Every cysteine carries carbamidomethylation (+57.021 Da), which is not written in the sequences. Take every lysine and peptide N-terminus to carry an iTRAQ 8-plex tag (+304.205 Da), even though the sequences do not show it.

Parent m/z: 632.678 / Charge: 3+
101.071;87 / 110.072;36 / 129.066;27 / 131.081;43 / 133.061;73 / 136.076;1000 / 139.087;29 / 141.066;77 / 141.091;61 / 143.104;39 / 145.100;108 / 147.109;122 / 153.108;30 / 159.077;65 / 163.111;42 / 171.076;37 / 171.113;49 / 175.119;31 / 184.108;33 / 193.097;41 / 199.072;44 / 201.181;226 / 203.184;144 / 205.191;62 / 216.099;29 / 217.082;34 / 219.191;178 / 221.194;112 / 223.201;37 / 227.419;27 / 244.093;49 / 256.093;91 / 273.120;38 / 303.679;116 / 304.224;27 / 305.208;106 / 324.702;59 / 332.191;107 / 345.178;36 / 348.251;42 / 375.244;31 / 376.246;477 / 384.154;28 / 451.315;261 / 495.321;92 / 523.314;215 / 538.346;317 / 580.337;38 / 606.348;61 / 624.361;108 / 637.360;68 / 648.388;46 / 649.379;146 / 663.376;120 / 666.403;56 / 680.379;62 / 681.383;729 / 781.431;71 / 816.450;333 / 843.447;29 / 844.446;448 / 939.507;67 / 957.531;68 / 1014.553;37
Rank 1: AFTGYLGTDQSK, 99%
Mods: only the fixed ones | Backbone bonds with an ion: 11 of 11 | Protein: S-formylglutathione hydrolase (ESD, A0A452FIG7) | Protein's organism: Capra hircus | Residues the ladder does not order: none
Marked peaks:
m/z 136.08: imm Y
m/z 681.38: b4
m/z 376.25: b1
m/z 844.45: b5
m/z 816.45: a5
m/z 538.35: y2
m/z 451.32: y1
m/z 523.31: b2
m/z 649.38: y3-NH3
m/z 663.38: b4-H2O
m/z 624.36: b3
m/z 495.32: a2
m/z 101.07: imm Q
m/z 141.07: TG-H2O internal
m/z 781.43: y4
m/z 957.53: b6
m/z 939.51: y6
m/z 159.08: TG internal
m/z 606.35: b3-H2O
m/z 324.70: y3-H2O++
m/z 666.40: y3
m/z 171.11: LG internal
m/z 244.09: DQ internal
m/z 648.39: y3-H2O
m/z 199.07: TD-H2O internal
m/z 131.08: TG-CO internal
m/z 348.25: a1
m/z 1014.55: b7
m/z 217.08: TD internal

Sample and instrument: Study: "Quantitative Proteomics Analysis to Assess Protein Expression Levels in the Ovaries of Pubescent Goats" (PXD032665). Sample origin: Capra hircus. Recorded for this sample: strain: Anhui white goat; material: ovary; itraq mix: prepubertal and pubertal ovaries. Cleavage enzyme: trypsin. The data come from Q Exactive HF.